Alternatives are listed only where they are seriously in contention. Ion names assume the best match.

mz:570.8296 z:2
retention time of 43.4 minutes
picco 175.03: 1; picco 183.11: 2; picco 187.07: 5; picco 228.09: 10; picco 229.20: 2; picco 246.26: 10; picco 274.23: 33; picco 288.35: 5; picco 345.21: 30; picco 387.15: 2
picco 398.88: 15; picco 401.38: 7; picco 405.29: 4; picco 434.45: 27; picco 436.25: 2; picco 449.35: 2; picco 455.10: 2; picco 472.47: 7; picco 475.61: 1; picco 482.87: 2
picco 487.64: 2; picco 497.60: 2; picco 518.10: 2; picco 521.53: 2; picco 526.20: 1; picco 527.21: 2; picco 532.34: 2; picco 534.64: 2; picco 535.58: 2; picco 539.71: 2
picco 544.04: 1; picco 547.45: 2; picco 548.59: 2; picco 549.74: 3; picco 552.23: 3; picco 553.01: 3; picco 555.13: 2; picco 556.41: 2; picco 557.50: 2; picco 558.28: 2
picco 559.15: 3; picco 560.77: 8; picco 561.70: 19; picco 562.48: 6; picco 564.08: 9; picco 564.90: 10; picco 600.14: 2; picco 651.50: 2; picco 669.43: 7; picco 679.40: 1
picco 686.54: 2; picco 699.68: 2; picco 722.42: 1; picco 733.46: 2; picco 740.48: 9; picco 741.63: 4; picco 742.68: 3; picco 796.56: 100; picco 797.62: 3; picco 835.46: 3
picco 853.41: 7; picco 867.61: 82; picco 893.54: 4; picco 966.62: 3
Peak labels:
288.35,y2
401.38,y3
472.47,y4
796.56,y7
398.88,y7^2
867.61,y8
434.45,y8^2
274.23,b2
345.21,b3
669.43,b6
740.48,b7
853.41,b8
966.62,b9
835.46,b8-18
246.26,a2
561.70,parent-18^2
741.63,b7 iso1
797.62,y7 iso1
Top candidate: SWAPQVAILR (confidence 0.99)
PTMs: none; Elemental formula: C53H85N15O13; Monoisotopic mass: 1139.6451 Da; Bond coverage: 6 of 9; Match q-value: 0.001; Observed mass: 1139.645 Da

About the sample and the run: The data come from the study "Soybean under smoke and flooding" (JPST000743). The study asks how plant-derived smoke affects early growth of soybean and its tolerance to flooding. Soybean seedlings were treated with 2000 ppm plant-derived smoke or left untreated, with or without flooding stress, and roots including hypocotyl were analysed by gel-free/label-free proteomics and metabolomics. Recorded for this sample: organism: Glycine max. Enzyme used for proteolysis: trypsin. Acquisition was done on LTQ Orbitrap. Fragments were measured at unit resolution, so match them within 0.5 m/z.